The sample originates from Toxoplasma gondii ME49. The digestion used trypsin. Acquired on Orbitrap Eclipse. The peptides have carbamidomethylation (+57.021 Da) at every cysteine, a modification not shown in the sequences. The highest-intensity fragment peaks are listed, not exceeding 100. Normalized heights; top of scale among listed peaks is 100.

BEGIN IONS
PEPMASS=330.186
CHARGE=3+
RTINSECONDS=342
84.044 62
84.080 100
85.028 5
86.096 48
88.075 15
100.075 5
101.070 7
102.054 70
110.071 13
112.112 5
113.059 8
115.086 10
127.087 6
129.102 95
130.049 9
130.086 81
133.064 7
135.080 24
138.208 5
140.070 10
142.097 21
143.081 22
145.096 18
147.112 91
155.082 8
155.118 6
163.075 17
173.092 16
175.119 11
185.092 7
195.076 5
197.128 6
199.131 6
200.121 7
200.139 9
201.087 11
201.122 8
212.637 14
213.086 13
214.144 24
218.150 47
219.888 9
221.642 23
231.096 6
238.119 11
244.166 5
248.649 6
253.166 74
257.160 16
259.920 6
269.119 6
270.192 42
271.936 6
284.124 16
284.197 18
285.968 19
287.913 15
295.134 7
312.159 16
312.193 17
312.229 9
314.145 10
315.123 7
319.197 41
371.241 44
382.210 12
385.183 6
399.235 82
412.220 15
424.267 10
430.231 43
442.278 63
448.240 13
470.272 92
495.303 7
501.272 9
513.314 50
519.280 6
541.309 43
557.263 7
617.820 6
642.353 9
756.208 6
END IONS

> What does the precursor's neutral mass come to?
The value is 987.536 Da, the product of (m/z − 1.00728) and 3.

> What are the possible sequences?
LREAAETAK
Probability correct: 0.99

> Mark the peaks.
147.112 -> y1 | 218.150 -> y2 | 319.197 -> y3 | 448.240 -> y4 | 519.280 -> y5 | 270.192 -> b2 | 399.235 -> b3 | 200.121 -> b3(2+) | 470.272 -> b4 | 541.309 -> b5 | 129.102 -> y1-H2O | 130.086 -> y1-NH3 | 200.139 -> y2-H2O | 201.122 -> y2-NH3 | 430.231 -> y4-H2O | 501.272 -> y5-H2O | 253.166 -> b2-NH3 | 127.087 -> b2-NH3(2+) | 382.210 -> b3-NH3 | 371.241 -> a3 | 442.278 -> a4 | 513.314 -> a5 | 115.086 -> internal-AA-CO | 143.081 -> internal-AA | 145.096 -> internal-TA-CO | 155.082 -> internal-TA-H2O | 173.092 -> internal-TA | 201.087 -> internal-EA | 213.086 -> internal-ET-H2O | 231.096 -> internal-ET | 84.044 -> Imm-E-H2O | 84.080 -> Imm-K-NH3 | 86.096 -> Imm-L/I | 102.054 -> Imm-E

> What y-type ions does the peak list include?
y1, y2, y3, y4 and y5.